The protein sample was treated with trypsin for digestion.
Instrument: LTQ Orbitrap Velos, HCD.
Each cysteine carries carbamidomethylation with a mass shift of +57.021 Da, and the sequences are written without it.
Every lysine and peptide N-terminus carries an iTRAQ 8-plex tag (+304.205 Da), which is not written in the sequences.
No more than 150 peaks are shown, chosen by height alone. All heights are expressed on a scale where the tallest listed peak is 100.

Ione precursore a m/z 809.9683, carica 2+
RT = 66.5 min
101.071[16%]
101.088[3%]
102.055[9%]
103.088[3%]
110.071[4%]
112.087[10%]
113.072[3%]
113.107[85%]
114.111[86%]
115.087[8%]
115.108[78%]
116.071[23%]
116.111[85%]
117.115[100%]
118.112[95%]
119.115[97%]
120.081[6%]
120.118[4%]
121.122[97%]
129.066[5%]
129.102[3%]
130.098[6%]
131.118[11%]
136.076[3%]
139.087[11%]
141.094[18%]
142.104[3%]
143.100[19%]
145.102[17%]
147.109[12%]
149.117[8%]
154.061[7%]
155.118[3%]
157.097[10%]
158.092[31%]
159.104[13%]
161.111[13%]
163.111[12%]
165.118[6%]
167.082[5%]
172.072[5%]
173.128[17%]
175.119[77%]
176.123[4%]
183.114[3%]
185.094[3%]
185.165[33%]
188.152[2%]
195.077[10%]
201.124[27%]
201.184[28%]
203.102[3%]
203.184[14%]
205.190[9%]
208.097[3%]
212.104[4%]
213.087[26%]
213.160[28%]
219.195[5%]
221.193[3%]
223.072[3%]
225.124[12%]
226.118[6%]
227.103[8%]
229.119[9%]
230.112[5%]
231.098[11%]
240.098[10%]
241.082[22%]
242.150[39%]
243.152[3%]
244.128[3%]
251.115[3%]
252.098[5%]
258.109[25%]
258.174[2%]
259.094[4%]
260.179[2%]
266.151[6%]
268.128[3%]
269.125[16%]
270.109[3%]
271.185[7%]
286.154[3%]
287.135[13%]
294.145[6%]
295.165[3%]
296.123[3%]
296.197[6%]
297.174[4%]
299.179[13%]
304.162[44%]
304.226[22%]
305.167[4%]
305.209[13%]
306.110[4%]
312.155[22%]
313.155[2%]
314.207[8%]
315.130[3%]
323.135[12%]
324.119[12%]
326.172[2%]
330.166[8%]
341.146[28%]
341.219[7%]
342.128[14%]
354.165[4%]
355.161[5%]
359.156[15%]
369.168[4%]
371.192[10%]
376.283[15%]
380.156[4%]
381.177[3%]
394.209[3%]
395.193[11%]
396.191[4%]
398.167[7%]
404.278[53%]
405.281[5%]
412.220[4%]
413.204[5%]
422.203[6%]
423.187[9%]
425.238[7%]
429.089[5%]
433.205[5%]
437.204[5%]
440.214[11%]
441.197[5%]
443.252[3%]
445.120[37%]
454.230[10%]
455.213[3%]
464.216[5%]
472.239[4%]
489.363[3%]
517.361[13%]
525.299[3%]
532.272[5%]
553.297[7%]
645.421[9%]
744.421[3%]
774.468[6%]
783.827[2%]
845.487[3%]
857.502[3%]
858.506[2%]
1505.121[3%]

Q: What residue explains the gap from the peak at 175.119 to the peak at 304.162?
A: Gap of 129.043 observed, consistent with residue mass 129.043 for glutamate (E).

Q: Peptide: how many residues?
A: The peptide has 11 residues.

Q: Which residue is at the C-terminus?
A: It is arginine (R).

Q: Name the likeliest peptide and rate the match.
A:
1) VLQETVLVEER	99%

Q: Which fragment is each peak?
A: 101.07 imm Q, 102.06 imm E, 112.09 imm R-NH3, 113.11 reporter ion, 114.11 reporter ion, 115.11 reporter ion, 116.11 reporter ion, 117.12 reporter ion, 118.11 reporter ion, 119.12 reporter ion, 120.12 reporter ion, 121.12 reporter ion, 158.09 y1-NH3, 175.12 y1, 176.12 y1+i, 286.15 y2-H2O, 287.14 y2-NH3, 296.20 int TVL-H2O, 304.16 y2, 305.17 y2+i, 305.21 whole tag, 312.16 int ETV-H2O, 313.16 int ETV-H2O+i, 314.21 int TVL, 330.17 int ETV, 341.15 int QET-H2O, 359.16 int QET, 371.19 int LQE, 376.28 a1, 404.28 b1, 405.28 b1+i, 433.21 y3, 443.25 int ETVL, 472.24 int LQET, 489.36 a2, 517.36 b2, 532.27 y4, 645.42 b3, 744.42 y6, 774.47 b4, 857.50 b5-H2O, 858.51 b5-H2O+i

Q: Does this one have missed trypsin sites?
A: Zero.

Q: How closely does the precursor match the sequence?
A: The calculated value is m/z 809.9695, and the resulting error is -1.5 ppm.

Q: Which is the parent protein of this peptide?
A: Erythrocyte membrane protein band 4.1-like 3 (Epb41l3, A6KF70, Rattus norvegicus), residues 867 to 877; the same sequence is also encoded elsewhere (other genes: 2).